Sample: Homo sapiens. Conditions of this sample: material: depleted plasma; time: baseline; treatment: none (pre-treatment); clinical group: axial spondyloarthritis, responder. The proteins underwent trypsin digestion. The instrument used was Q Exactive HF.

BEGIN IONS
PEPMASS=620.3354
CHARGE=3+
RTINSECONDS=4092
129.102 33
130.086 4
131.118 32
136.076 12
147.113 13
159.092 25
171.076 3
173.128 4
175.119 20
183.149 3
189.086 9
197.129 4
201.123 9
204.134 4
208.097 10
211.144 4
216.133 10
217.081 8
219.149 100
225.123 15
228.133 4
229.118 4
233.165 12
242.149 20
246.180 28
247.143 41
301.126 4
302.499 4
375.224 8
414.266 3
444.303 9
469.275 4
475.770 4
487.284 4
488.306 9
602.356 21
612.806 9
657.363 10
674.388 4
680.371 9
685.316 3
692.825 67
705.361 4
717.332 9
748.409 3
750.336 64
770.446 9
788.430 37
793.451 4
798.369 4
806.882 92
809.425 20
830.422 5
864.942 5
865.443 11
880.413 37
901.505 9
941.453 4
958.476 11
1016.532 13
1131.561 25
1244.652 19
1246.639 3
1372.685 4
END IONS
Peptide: LQGTSKIDDIWNLEVK (0.99)
Precursor mass error: +0.4 ppm
Explained intensity: 32%
Protein match: Apolipoprotein B-100 (APOB, P04114)
Measured neutral mass: 1857.984 Da
Stretches of unproven order: L1-Q2, G3-K6
Peak assignments: [(788.43, "y6"), (129.10, "y1-H2O"), (246.18, "y2"), (159.09, "imm(W)"), (1131.56, "y9"), (602.36, "y5"), (809.43, "y14(2+)"), (242.15, "b2"), (1244.65, "y10"), (225.12, "b2-NH3"), (147.11, "y1"), (1016.53, "y8"), (958.48, "b9"), (901.51, "y7"), (488.31, "y4"), (375.22, "y3"), (864.94, "y15-NH3(2+)"), (130.09, "y1-NH3"), (941.45, "b9-NH3")]